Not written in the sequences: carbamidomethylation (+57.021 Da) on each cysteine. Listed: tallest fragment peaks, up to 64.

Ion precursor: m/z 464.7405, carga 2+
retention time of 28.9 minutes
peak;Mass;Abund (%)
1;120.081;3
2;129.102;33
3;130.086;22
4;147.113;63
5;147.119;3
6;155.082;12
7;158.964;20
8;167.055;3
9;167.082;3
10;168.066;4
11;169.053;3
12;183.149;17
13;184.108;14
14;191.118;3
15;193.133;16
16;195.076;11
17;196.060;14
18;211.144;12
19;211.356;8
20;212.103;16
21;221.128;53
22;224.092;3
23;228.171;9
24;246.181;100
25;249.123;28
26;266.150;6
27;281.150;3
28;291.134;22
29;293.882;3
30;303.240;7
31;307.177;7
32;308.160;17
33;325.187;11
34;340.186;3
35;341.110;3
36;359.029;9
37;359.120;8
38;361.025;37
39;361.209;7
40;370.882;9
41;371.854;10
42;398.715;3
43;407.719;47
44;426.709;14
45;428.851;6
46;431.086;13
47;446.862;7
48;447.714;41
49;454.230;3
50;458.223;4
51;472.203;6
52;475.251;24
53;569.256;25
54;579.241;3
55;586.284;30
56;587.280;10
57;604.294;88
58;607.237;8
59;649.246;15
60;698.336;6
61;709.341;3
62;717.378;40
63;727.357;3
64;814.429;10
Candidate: NPLENDVK
Match confidence: secure, 99%
Elemental formula: C39H65N11O15 | Calculated mass: 927.4662 Da | Backbone bonds with an ion: 7 of 7 | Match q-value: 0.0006 | Protein match: Chlorophyll a synthase (chlG, Q55145) | Position in protein: 292-299 | Taxon: Synechocystis sp. | Residues whose order the peaks leave open: none
Ion assignments:
mz,ion
147.113,y1
246.181,y2
361.209,y3
475.251,y4
604.294,y5
717.378,y6
814.429,y7
407.719,y7^2
212.103,b2
325.187,b3
454.230,b4
129.102,y1-H2O
130.086,y1-NH3
228.171,y2-H2O
458.223,y4-NH3
586.284,y5-H2O
398.715,y7-H2O^2
195.076,b2-NH3
307.177,b3-H2O
308.160,b3-NH3
184.108,a2
183.149,internal-PL-CO
211.144,internal-PL
340.186,internal-PLE
341.110,internal-END-H2O
359.120,internal-END
472.203,internal-LEND
569.256,internal-PLEND

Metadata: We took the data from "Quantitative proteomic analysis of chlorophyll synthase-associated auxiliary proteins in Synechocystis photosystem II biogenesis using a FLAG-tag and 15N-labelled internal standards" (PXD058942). Derived from Synechocystis sp. PCC 6803. The study examines how chlorophyll synthase (ChlG) associates with Ycf39 and the high-light-inducible proteins HliC and HliD during photosystem II biogenesis in Synechocystis. FLAG-tagged ChlG complexes were pulled down from thylakoid membranes and quantified by mass spectrometry against 15N-labelled artificial protein standards. The deposited runs are two replicate pulldowns from the HliC knock-out strain after a shift to high light. Recorded for this sample: strain: FLAG-ChlG/ΔchlG/ΔhliC; genotype: FLAG-tagged ChlG, chlG deletion, hliC knockout; material: thylakoid membranes; treatment: high light (300 µmol photons m-2 s-1); time: 2 h high light; medium: BG11; extract: anti-FLAG pulldown of FLAG-ChlG complexes. Digestion enzyme: trypsin. Mass spectrometer used: Q Exactive HF.